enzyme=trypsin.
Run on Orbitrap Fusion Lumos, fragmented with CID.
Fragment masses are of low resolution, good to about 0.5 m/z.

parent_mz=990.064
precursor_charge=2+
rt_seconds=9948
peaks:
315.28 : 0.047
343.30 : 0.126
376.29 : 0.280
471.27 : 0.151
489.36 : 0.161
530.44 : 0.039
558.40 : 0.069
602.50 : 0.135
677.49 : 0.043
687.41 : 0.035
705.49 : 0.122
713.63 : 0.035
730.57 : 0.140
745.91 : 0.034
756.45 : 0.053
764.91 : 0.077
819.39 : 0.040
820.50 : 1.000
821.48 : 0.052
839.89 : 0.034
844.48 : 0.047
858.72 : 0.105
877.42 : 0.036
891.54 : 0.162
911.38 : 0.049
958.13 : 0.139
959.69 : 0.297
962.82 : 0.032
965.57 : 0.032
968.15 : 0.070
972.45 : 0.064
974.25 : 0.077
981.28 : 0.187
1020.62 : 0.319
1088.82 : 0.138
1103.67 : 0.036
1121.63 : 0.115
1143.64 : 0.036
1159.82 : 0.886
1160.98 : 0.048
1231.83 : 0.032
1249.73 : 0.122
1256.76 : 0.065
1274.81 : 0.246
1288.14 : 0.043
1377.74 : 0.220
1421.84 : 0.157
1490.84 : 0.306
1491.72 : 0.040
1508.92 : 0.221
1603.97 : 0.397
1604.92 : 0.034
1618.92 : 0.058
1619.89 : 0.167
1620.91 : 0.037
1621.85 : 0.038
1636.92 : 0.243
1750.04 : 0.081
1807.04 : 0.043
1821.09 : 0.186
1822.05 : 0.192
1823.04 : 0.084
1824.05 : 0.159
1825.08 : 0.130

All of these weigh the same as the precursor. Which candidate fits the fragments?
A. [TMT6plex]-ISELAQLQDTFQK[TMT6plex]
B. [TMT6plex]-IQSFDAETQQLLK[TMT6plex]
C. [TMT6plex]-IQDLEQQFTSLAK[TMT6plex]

B fits best. For the b and y ions, the match counts are 5 for A, 25 for B and 8 for C.

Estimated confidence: very strong, 99%
Interpreted peaks: a1 315.28 | b1 343.30 | y1 376.29 | y2 489.36 | a3 530.44 | b3 558.40 | y3 602.50 | a4 677.49 | b4-18 687.41 | b4 705.49 | y4-17 713.63 | y4 730.57 | b5 820.50 | b5 iso1 821.48 | y5 858.72 | b6 891.54 | y6 959.69 | parent-18^2 981.28 | b7 1020.62 | y7 1088.82 | b8-18 1103.67 | b8 1121.63 | y8 1159.82 | y8 iso1 1160.98 | b9 1249.73 | y9-18 1256.76 | y9 1274.81 | b10 1377.74 | y10 1421.84 | b11 1490.84 | b11 iso1 1491.72 | y11 1508.92 | b12 1603.97 | b12 iso1 1604.92 | y12-18 1618.92 | y12-17 1619.89 | y12-17 iso1 1620.91 | y12 1636.92